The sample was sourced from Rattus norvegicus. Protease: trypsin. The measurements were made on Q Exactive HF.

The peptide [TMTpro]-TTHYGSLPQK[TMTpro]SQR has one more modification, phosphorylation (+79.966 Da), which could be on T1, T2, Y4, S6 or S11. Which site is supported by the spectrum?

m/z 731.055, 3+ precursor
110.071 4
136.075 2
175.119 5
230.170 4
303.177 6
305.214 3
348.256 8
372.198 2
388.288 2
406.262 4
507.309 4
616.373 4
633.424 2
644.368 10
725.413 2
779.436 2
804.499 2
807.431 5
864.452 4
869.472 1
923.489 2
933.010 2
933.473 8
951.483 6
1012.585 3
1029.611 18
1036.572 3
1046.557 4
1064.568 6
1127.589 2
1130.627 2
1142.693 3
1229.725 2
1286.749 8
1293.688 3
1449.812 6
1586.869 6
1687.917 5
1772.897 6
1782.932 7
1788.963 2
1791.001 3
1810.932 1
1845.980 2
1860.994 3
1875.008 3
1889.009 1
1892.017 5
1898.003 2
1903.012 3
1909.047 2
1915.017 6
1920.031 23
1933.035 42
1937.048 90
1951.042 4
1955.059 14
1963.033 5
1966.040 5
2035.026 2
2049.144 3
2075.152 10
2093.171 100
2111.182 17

Agreement with b6+ at 951.483, b7+ at 1064.568 and y6+ at 1127.589 is found for S11 but not for S6. S11 fits b4+ at 807.431, b6+ at 951.483 and b7+ at 1064.568; the alternative, Y4, fails to. Agreement with b4+ at 807.431, b6+ at 951.483 and b7+ at 1064.568 is found for S11 but not for T2. S11 bears the modification, and the peptide is [TMTpro]-TTHYGSLPQK[TMTpro]S[Phospho]QR.

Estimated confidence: 99%
Peak annotations:
y6-H3PO4+ 1029.611
b3+ 644.368
y9-H3PO4+ 1286.749
b6-H2O+ 933.473
y11-H3PO4+ 1586.869
y10-H3PO4+ 1449.812
b6+ 951.483
y2+ 303.177
b7+ 1064.568
y12-H3PO4+ 1687.917
b4+ 807.431
y1+ 175.119
Imm-H 110.071
b5+ 864.452
b2+ 507.309
b1+ 406.262
a3+ 616.373
b7-H2O+ 1046.557
a7+ 1036.572
b11-H3PO4+ 1791.001
cleaved tag 305.214
y7-H3PO4+ 1142.693
y8-H3PO4+ 1229.725
y6+ 1127.589
y4-H3PO4+ 804.499
a6+ 923.489
y3-H3PO4+ 372.198
Imm-Y 136.075
a4+ 779.436
y10-H3PO4++ 725.413